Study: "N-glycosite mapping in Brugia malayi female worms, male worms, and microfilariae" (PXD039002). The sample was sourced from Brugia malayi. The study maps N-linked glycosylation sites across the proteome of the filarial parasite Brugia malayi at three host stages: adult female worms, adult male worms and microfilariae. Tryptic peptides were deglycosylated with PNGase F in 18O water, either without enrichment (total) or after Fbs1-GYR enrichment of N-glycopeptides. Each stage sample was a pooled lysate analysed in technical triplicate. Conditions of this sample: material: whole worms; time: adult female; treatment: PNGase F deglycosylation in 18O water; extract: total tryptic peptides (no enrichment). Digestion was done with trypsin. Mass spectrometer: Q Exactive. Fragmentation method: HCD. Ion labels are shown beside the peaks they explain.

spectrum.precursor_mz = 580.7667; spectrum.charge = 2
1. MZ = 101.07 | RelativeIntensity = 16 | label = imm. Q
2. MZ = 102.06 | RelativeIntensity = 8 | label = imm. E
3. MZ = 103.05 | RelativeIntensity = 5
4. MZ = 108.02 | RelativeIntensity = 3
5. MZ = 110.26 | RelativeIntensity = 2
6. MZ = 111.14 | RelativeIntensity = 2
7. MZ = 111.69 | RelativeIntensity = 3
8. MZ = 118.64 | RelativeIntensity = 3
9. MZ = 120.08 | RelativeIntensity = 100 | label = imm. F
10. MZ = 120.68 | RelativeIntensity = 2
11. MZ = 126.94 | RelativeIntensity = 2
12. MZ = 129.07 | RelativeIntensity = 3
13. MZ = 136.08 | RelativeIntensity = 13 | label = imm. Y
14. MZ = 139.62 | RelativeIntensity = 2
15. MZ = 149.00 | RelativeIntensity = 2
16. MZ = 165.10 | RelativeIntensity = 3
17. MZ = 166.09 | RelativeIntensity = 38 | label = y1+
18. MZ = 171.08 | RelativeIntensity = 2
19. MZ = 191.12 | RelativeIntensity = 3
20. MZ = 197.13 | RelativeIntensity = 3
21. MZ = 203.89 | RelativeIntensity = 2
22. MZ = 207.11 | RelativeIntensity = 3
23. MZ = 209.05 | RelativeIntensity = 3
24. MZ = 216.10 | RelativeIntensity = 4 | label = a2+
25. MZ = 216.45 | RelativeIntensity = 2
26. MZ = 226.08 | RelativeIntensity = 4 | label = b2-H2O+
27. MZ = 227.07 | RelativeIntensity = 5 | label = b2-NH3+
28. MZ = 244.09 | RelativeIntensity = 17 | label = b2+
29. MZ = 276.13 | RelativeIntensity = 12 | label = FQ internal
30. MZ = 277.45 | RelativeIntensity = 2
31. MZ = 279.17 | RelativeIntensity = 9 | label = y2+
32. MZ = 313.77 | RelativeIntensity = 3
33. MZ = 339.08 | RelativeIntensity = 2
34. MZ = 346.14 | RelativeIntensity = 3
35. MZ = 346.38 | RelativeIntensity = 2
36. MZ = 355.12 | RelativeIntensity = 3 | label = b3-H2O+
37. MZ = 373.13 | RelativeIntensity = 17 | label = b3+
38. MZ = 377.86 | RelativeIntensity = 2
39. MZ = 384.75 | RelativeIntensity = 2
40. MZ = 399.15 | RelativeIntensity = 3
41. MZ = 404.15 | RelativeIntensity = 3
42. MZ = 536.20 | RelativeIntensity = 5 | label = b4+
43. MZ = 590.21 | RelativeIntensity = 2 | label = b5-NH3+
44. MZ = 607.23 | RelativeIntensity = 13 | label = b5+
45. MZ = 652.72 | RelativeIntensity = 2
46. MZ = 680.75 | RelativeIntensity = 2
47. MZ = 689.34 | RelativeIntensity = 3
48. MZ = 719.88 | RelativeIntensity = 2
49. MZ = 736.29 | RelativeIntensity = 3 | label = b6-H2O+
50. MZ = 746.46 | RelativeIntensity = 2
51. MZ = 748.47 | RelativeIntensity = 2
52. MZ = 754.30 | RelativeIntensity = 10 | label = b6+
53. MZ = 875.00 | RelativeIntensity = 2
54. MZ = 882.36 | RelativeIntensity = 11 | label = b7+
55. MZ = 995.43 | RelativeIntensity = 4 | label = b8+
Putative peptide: NEEYAFQIF
Certainty: 99%
Other contenders: nothing close
Modified residues: none | Chemical formula: C55H73N11O17 | Precursor error: +0.2 ppm | Share of listed intensity explained: 77% | Backbone bonds with an ion: 7 of 8 | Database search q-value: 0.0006